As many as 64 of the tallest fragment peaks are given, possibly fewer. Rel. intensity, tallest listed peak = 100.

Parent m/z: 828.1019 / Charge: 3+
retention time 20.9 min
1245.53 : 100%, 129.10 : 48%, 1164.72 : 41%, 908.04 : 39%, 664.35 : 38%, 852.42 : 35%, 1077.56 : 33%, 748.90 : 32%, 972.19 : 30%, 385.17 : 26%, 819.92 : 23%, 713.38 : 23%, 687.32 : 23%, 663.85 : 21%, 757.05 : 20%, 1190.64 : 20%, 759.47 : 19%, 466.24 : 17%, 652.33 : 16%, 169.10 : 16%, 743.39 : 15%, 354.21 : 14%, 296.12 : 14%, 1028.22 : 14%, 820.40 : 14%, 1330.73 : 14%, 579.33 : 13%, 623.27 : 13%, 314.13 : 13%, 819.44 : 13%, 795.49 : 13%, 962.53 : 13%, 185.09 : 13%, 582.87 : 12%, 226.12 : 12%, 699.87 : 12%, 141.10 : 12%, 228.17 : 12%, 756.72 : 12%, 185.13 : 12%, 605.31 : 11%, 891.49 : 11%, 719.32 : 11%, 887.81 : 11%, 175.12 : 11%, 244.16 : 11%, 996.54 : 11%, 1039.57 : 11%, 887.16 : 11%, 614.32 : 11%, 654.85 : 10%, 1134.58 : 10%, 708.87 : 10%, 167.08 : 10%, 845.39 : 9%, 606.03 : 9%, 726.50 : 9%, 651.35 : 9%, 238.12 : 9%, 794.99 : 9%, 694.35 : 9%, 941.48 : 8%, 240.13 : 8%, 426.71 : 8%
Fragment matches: y2 +PK = 244.16 | y8 = 852.42 | y8^2+ = 426.71 | y21^2+ = 1134.58 | y21^3+ = 756.72 | y1-H2O = 129.10 | y20-NH3^2+ = 1077.56 | y21^3+ 13C = 757.05
First choice: LTPTEKDKDGYLGVIPHGSTEPK
Assignment confidence: toss-up
Precursor neutral mass: 2481.284 Da

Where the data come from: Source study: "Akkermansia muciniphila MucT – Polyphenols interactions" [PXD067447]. Derived from Akkermansia muciniphila ATCC BAA-835. The proteins were cleaved with trypsin. Fragmentation: HCD; instrument: Orbitrap Exploris 480.